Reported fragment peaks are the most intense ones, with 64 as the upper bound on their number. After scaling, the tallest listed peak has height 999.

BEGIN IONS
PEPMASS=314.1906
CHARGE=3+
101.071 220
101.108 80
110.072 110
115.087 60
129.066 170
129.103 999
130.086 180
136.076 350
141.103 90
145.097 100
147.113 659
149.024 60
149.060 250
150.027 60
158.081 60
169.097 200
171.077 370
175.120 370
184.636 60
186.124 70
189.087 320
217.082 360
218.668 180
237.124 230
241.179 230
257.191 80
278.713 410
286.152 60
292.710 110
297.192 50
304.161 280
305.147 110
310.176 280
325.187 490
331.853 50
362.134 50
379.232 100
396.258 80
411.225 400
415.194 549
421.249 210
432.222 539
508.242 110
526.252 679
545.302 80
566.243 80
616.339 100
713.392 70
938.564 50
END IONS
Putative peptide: VKPAIQER 99%
Modifications: none; Molecular formula: C41H73N13O12; Calculated monoisotopic mass: 939.5502 Da; Mass error: -0.2 ppm; Backbone bonds with an ion: 7 of 7; Taxon: Mus musculus; Neutral mass: 939.550 Da
Annotated peaks: 415.194 (y3-NH3); 432.222 (y3); 175.120 (y1); 304.161 (y2); 101.071 (imm Q); 421.249 (y7(2+)); 379.232 (b4-NH3); 616.339 (y5); 101.108 (imm K); 396.258 (b4); 545.302 (y4); 713.392 (y6); 286.152 (y2-H2O); 297.192 (KPA internal)

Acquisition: The sample derives from Mus musculus. Recorded for this sample: material: brain. Digestion of the proteins employed trypsin. Acquisition was done on Q Exactive.